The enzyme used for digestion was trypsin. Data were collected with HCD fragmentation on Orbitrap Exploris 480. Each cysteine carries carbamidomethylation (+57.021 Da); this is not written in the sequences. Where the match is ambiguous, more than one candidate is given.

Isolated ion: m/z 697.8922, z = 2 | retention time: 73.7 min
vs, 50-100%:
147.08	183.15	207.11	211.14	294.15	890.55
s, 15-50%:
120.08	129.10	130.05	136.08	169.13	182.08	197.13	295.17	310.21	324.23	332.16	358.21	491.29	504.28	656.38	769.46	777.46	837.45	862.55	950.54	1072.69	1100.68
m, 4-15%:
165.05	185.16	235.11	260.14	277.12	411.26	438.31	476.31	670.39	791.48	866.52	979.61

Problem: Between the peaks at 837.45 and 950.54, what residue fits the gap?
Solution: Observed difference: 113.09. Matching residue: leucine or isoleucine (L/I). Residue mass: 113.08.

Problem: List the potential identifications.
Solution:
1. SFPLLSMKPVLY (prob. 99%)

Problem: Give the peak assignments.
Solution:
- 120.08: immonium F
- 136.08: immonium Y
- 182.08: y1
- 207.11: a2
- 235.11: b2
- 295.17: y2
- 310.21: int(PVL)
- 324.23: int(PLL)
- 332.16: b3
- 358.21: int(FPL)
- 411.26: int(PLLS)
- 438.31: int(KPVL)
- 491.29: y4
- 670.39: int(PLLSMK)
- 837.45: y7
- 950.54: y8

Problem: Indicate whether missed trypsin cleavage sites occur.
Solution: No.

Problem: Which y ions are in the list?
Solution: y1, y2, y4, y7 and y8.

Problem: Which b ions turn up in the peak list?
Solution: b2 and b3.